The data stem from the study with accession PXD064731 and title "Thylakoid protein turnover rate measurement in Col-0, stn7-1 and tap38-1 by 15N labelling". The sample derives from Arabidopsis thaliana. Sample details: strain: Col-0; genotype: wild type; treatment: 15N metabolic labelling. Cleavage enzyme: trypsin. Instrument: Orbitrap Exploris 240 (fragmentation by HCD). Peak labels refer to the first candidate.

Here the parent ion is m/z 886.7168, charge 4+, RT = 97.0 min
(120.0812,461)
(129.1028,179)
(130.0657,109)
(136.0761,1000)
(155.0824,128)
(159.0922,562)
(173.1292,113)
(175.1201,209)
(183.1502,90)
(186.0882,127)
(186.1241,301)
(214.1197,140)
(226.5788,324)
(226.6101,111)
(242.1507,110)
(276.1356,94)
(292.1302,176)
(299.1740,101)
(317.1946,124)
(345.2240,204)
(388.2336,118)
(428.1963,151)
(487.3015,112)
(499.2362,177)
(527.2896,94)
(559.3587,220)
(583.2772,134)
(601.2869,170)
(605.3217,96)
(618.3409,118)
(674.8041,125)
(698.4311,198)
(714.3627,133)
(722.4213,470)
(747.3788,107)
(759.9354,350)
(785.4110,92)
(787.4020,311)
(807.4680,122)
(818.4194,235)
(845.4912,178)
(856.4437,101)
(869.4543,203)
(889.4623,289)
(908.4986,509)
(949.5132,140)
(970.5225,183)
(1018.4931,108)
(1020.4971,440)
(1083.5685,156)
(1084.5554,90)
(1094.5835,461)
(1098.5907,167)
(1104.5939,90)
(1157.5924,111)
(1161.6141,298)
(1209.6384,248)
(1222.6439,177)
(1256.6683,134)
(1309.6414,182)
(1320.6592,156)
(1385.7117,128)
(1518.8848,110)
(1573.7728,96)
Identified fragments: 175.1201 [y1], 317.1946 [y3], 388.2336 [y4], 487.3015 [y5], 618.3409 [y6], 747.3788 [y7], 818.4194 [y8], 889.4623 [y9], 1020.4971 [y10], 1320.6592 [y13], 1573.7728 [y16], 787.4020 [y16²⁺], 601.2869 [b6], 714.3627 [b7], 785.4110 [b8], 856.4437 [b9], 1083.5685 [b11], 583.2772 [b6-H2O], 173.1292 [a2], 214.1197 [int. AAA], 242.1507 [int. AGI], 299.1740 [int. ANI], 136.0761 [Y immonium]
Candidates:
1) SLEAEAIAANIPALTTAGIYPGVSNVMAAEMVAAAR [fairly high]
Formula: C154H255N41O50S2
Precursor neutral mass: 3542.838 Da
Order not fixed by the main ion series: S1-A6, N10-I11, P12-Y20, P21-V23, S24-V26